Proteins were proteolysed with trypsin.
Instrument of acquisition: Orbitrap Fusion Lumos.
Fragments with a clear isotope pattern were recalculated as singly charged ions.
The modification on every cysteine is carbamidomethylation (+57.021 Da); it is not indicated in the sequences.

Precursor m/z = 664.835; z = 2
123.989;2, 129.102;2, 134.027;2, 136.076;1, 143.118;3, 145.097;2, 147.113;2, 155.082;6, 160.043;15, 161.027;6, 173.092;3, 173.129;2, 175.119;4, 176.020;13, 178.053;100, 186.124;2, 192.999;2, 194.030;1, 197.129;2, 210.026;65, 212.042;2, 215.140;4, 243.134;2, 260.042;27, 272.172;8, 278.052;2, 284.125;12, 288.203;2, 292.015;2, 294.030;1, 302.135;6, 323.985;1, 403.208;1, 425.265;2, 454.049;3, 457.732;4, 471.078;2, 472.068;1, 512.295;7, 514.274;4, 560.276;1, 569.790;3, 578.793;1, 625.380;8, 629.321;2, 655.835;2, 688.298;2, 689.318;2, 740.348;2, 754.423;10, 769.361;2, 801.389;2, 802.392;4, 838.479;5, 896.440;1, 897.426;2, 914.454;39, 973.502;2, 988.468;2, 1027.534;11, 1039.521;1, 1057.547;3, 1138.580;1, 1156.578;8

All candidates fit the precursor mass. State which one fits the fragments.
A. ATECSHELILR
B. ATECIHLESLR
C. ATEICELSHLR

C, that is, ATEICELSHLR. Matched b and y ions by option: 9 for A, 10 for B and 15 for C.

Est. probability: 99%
Fragment matches: a2 145.097, b2-H2O 155.082, b2 173.092, y1 175.119, b3-H2O 284.125, y2 288.203, b3 302.135, y3 425.265, y7++ 457.732, y4 512.295, y8++ 514.274, y9-H2O++ 569.790, y9++ 578.793, y5 625.380, y10++ 629.321, prec-H2O++ 655.835, y6 754.423, y7-H2O 896.440, y7-NH3 897.426, y7 914.454, y8 1027.534, y9-H2O 1138.580, y9 1156.578